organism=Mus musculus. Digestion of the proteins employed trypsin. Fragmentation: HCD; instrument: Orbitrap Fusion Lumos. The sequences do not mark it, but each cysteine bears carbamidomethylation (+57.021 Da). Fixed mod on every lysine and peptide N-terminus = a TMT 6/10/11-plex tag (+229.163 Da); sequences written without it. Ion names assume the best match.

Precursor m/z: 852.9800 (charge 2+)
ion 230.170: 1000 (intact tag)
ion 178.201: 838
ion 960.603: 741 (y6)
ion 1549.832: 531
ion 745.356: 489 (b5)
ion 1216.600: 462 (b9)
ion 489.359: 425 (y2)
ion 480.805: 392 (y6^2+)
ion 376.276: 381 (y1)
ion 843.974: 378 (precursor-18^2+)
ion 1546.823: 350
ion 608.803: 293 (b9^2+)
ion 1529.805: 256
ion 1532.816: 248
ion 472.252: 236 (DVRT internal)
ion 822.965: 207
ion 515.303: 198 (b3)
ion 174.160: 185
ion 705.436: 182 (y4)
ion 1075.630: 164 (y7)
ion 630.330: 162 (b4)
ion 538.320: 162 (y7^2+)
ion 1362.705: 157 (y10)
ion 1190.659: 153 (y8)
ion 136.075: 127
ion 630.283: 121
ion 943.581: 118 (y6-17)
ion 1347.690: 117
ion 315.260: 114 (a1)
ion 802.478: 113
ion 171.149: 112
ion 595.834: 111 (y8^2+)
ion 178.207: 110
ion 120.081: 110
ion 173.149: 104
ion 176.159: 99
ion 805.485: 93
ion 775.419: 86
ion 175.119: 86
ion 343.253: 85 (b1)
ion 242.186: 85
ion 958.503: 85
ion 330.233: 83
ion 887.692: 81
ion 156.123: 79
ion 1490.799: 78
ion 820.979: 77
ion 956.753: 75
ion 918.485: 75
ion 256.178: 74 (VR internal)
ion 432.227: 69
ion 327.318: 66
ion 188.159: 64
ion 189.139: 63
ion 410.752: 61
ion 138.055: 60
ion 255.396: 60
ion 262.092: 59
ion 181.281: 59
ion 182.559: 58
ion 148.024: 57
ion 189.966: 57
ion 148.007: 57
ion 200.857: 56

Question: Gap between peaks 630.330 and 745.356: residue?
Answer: Here the gap is 115.026, a match for aspartate (D) with its residue mass of 115.027.

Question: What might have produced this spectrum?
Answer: LGDDDVRTDLK, high, 99%

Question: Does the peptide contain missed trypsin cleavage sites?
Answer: The chain stayed uncut after R7, which makes 1.

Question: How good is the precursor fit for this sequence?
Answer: m/z calculated: 852.9803. Resulting error: -0.3 ppm.

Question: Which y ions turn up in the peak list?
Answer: y1, y2, y4, y6, y7, y8 and y10.